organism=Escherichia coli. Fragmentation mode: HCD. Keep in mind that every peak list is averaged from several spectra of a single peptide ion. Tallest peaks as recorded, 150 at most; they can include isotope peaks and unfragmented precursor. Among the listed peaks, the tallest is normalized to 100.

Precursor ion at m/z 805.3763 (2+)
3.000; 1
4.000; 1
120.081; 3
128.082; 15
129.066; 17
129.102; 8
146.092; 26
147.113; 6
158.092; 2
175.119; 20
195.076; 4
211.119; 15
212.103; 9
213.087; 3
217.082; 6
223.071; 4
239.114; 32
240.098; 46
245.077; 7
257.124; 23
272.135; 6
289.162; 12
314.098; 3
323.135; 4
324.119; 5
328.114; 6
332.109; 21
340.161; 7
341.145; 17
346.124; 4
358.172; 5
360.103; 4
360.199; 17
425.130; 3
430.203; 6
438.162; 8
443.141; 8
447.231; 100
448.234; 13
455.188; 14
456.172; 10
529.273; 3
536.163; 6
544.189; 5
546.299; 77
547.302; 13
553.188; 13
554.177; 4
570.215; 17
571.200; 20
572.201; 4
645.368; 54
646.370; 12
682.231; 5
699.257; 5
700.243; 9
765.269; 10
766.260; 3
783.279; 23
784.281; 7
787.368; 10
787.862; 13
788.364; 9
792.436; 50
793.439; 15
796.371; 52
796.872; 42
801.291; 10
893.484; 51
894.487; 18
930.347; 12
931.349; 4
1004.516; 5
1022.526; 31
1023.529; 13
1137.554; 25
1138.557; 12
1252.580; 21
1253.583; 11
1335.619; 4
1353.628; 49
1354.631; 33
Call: QQTDDETFVVSANR - 0.99
Modifications: none
Elemental formula: C66H104N20O27
Monoisotopic mass: 1608.7380 Da
Intensity explained: 80%
Backbone bonds with an ion: 12 of 13
Labelled peaks: 120.081: F immonium, 158.092: y1-NH3, 175.119: y1, 217.082: int. TD, 239.114: b2-H2O, 240.098: b2-NH3, 245.077: int. DE, 257.124: b2, 272.135: y2-NH3, 289.162: y2, 314.098: int. TDD-H2O, 328.114: int. DET-H2O, 332.109: int. TDD, 340.161: b3-H2O, 341.145: b3-NH3, 346.124: int. DET, 358.172: b3, 360.103: int. DDE, 360.199: y3, 430.203: y4-NH3, 447.231: y4, 448.234: y4 iso1, 455.188: b4-H2O, 456.172: b4-NH3, 529.273: y5-NH3, 546.299: y5, 547.302: y5 iso1, 570.215: b5-H2O, 571.200: b5-NH3, 572.201: b5-NH3 iso1, 645.368: y6, 646.370: y6 iso1, 699.257: b6-H2O, 700.243: b6-NH3, 792.436: y7, 793.439: y7 iso1, 796.371: precursor-H2O²⁺, 796.872: precursor-H2O²⁺ iso1, 801.291: b7-NH3, 893.484: y8, 894.487: y8 iso1, 1004.516: y9-H2O, 1022.526: y9, 1023.529: y9 iso1, 1137.554: y10, 1138.557: y10 iso1, 1252.580: y11, 1253.583: y11 iso1, 1335.619: y12-H2O, 1353.628: y12, 1354.631: y12 iso1